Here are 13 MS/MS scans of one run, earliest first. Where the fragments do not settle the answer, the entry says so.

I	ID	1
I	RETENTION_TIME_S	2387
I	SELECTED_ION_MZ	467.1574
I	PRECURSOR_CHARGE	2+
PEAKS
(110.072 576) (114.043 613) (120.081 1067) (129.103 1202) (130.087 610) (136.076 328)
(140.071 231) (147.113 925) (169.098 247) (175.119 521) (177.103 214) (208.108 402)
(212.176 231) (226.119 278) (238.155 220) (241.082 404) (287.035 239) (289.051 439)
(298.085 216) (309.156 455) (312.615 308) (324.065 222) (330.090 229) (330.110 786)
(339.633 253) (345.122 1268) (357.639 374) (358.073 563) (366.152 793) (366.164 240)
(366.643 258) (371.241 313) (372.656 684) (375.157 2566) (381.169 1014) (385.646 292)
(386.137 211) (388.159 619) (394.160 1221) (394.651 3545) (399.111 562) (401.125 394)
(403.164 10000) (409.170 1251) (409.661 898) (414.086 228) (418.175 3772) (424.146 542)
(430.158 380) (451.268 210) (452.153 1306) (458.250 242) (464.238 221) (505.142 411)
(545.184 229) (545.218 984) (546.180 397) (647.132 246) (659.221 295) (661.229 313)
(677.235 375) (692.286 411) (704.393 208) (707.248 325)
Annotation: no assignments
Possible identities: no confident match

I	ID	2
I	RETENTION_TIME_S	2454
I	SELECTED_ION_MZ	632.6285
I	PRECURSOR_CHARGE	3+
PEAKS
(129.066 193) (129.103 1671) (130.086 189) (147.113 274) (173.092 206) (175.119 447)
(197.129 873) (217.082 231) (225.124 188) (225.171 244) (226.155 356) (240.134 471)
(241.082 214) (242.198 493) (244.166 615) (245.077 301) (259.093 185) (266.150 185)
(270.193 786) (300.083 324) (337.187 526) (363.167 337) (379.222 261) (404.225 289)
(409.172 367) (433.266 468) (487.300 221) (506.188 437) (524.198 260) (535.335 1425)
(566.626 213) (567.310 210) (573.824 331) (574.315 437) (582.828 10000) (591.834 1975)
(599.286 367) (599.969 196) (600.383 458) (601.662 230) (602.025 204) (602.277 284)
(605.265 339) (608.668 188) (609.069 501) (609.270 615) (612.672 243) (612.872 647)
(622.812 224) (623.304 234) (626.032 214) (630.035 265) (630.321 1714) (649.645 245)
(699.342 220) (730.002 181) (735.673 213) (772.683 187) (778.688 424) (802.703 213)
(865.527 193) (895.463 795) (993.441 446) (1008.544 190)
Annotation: no assignments
Possible identities: no confident match

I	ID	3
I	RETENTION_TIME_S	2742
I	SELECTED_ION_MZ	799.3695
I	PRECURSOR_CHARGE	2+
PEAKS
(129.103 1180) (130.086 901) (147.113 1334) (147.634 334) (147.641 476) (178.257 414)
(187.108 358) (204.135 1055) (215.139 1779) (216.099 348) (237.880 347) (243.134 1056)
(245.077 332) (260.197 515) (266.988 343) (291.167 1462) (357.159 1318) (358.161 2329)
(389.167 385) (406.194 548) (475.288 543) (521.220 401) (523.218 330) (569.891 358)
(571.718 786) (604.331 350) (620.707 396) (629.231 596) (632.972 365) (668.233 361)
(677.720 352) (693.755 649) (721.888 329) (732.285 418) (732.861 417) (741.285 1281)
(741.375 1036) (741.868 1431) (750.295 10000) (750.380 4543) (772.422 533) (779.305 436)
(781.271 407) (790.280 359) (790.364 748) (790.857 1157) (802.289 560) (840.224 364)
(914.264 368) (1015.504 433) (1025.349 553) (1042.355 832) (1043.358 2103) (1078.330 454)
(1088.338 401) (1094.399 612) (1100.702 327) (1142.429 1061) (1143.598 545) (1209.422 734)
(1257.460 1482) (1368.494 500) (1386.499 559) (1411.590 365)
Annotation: 147.113 y(1), 260.197 y(2), 475.288 y(4), 604.331 y(5), 357.159 b(3), 129.103 y(1)-18, 130.086 y(1)-17, 772.422 y(7)-98, 1015.504 y(9)-98, 1143.598 y(10)-98, 750.380 parent-98^2+, 790.364 parent-18^2+, 790.857 parent-17^2+
Possible identities:
- C(+57.02)PVKQDS(+79.97)VESQLK: strong, 95%
Modifications: carbamidomethylation on C1 and phosphorylation on S7
Taxon: Mus musculus
Stretches of unproven order: C1-V3, K4-V8, S10-Q11

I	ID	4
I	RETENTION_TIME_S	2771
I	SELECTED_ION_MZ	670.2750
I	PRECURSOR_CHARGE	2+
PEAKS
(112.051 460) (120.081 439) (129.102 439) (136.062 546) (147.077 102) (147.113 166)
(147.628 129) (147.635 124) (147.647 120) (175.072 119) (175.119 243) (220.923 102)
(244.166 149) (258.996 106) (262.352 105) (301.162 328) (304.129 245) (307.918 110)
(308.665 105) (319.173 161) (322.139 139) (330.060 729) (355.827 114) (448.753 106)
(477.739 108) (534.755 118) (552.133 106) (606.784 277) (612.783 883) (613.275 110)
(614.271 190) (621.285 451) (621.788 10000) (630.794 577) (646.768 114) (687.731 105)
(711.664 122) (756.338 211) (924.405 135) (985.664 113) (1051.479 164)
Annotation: 175.119 y(1), 319.173 y(3), 175.072 b(2), 322.139 b(3), 301.162 y(3)-18, 304.129 b(3)-18, 147.077 a(2), 621.285 parent-98^2+, 120.081 Imm-F
Possible identities:
- SSFFGDRGS(+79.97)GSR: very weak, 35%

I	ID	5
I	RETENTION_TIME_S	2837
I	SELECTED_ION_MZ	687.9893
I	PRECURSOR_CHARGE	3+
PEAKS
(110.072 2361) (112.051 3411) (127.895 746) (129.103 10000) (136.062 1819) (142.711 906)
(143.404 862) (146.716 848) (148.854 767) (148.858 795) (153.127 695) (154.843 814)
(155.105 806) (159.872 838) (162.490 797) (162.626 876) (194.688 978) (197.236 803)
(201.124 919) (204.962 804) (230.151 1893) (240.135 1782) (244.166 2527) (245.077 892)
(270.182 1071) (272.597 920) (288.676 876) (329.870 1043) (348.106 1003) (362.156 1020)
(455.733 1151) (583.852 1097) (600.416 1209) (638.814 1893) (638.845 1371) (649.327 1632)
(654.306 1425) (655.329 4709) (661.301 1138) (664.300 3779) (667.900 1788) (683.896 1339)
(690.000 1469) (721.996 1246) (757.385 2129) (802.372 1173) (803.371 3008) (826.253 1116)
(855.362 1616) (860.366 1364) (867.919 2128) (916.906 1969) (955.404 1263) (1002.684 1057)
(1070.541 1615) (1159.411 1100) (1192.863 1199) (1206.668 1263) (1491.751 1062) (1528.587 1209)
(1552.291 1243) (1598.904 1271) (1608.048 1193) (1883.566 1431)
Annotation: 855.362 y(7), 860.366 y(15)^2+, 916.906 y(16)^2+, 654.306 y(17)^3+, 230.151 b(2), 1070.541 b(10), 129.103 y(1)-18, 757.385 y(7)-98, 867.919 y(16)-98^2+, 655.329 parent-98^3+, 110.072 Imm-H
Possible identities:
- TKLDEDASPLHPTSS(+79.97)QQK: very weak, 25%
- TKLDEDASPLHPTS(+79.97)SQQK: very weak, 20%
- TKLDEDASPLHPT(+79.97)SSQQK: very weak, 10%

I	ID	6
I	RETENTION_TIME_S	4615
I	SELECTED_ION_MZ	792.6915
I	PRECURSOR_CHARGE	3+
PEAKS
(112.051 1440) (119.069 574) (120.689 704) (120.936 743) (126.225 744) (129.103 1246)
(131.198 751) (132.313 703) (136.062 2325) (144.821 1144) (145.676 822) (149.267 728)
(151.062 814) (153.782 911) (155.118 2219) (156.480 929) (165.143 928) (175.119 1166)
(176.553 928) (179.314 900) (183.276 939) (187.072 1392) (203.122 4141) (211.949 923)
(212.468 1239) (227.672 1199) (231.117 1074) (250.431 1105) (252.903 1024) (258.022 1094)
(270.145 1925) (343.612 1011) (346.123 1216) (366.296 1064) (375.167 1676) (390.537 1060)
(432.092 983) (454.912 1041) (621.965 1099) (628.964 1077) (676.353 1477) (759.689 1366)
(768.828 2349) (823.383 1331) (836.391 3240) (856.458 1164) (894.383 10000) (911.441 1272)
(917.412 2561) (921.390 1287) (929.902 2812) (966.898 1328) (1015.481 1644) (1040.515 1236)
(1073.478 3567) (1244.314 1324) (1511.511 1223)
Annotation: 175.119 y(1), 894.383 y(16)^2+, 929.902 y(17)^2+, 1073.478 y(20)^2+, 231.117 b(2), 1040.515 y(10)-98, 921.390 y(17)-17^2+, 203.122 a(2), 375.167 internal-PYN
Possible identities:
- VMSSLAPYNSSTS(+79.97)PQKAEEGGR: weak, 55%

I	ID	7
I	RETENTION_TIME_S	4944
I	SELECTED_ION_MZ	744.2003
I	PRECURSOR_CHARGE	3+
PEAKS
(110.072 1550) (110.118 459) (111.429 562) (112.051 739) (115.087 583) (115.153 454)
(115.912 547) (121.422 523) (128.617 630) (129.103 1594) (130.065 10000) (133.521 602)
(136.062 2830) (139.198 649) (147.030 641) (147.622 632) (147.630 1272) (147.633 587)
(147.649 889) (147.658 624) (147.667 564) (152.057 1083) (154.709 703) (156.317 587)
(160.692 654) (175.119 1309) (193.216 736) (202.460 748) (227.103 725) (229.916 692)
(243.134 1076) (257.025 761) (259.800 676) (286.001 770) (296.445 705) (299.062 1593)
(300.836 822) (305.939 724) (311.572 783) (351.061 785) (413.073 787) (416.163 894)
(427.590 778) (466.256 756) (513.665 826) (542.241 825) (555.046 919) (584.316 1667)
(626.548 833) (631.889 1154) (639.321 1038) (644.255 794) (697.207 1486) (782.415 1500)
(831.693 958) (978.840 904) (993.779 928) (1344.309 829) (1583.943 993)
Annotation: no assignments
Possible identities: none found

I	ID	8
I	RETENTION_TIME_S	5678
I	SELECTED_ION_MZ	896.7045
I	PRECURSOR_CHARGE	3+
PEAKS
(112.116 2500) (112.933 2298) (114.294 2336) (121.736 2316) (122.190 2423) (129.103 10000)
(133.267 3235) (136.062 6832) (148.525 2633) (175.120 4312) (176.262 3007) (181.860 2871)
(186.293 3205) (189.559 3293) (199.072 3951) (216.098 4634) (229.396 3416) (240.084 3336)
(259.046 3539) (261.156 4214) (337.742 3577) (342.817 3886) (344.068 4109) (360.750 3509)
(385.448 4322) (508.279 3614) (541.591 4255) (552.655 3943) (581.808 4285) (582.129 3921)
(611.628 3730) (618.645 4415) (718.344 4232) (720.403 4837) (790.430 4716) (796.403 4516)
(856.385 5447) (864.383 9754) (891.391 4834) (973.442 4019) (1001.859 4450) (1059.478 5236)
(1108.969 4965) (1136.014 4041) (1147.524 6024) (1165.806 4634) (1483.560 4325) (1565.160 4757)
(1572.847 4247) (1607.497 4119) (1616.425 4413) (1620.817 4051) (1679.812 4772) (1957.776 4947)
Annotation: no assignments
Possible identities: no peptide assigned

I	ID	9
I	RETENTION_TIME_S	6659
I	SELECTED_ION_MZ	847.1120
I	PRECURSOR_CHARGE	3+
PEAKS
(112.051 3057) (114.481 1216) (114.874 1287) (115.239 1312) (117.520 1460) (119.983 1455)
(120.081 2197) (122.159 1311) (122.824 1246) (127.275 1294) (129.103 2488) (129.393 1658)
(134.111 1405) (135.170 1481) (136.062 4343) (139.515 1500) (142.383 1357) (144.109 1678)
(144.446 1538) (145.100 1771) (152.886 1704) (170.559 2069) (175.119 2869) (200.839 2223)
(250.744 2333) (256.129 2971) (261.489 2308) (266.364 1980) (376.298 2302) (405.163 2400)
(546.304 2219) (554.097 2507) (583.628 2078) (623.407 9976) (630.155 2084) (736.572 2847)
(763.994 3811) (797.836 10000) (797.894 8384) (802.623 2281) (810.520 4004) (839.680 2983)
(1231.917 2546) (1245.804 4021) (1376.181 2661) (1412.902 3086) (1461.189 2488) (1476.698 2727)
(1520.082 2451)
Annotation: 175.119 y(1), 810.520 y(7), 1245.804 y(11), 623.407 y(11)^2+, 763.994 y(14)^2+, 1412.902 y(13)-17, 256.129 b(3)-98
Possible identities:
- S(+79.97)SVAGSEDAEPLAPPIKPIKPVTR: very weak, 25%
- SS(+79.97)VAGSEDAEPLAPPIKPIKPVTR: very weak, 20%
- SSVAGS(+79.97)EDAEPLAPPIKPIKPVTR: very weak, 10%

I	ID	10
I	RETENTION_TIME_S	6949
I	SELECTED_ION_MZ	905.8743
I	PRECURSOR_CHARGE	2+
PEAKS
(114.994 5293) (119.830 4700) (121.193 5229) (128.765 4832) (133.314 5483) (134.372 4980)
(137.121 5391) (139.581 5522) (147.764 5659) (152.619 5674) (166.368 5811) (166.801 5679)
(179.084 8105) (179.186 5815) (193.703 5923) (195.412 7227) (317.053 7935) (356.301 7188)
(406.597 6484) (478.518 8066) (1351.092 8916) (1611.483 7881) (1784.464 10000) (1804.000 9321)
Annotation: no assignments
Possible identities: no confident match

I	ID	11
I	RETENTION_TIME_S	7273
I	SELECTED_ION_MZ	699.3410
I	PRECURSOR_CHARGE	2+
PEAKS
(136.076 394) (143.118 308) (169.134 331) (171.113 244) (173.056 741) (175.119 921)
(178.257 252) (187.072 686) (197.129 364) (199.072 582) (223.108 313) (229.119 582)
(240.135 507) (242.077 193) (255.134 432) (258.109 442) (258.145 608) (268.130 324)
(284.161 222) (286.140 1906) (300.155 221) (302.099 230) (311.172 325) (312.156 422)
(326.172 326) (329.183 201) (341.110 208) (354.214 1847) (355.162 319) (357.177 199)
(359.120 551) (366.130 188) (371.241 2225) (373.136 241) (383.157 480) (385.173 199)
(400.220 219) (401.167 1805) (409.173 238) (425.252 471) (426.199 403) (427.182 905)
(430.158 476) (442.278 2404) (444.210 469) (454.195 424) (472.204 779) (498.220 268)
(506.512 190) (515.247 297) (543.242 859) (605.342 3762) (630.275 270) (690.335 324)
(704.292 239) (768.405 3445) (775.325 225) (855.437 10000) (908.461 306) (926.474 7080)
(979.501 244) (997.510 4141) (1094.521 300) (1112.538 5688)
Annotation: no assignments
Possible identities: unknown

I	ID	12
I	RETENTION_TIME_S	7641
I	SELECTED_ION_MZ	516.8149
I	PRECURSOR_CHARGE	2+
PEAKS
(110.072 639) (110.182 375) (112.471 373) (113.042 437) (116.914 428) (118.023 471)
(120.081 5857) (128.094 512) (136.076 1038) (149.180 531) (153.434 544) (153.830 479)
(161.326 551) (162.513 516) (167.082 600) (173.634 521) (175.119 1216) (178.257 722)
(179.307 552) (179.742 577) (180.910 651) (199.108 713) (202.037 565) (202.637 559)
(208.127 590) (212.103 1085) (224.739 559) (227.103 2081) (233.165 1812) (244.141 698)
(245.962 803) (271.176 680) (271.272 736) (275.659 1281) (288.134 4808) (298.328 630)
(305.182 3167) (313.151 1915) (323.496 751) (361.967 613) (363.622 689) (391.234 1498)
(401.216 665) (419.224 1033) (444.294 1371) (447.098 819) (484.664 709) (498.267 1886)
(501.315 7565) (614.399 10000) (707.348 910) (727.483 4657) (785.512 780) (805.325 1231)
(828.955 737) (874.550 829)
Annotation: no assignments
Possible identities: none found

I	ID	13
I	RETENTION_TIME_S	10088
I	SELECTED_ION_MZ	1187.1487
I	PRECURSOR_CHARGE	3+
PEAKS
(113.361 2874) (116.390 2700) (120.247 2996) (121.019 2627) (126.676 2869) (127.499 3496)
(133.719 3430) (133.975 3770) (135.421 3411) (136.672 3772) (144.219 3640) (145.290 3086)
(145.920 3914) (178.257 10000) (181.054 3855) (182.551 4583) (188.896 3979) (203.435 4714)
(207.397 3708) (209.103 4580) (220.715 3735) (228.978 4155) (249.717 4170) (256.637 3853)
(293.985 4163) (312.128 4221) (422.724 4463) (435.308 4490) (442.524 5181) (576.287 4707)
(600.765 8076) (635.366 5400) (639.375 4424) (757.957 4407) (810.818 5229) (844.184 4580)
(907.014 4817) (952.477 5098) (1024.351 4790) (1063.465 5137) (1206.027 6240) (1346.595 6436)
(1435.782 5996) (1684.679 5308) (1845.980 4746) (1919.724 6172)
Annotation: no assignments
Possible identities: none found

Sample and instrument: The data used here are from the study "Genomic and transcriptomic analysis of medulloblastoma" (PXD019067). Taxon: Mus musculus. Primary cerebellar neural progenitor cells, trypsin digestion, phosphopeptide analysis; nano-LC (EASY-nLC 1200, PepMap C18, 260 min gradient) on Orbitrap Fusion Lumos, data-dependent HCD MS/MS, label-free; PEAKS Studio 8.5. Sample conditions: material: cerebellar neural progenitor cells (primary culture); extract: phosphopeptides. Proteolytic enzyme: trypsin.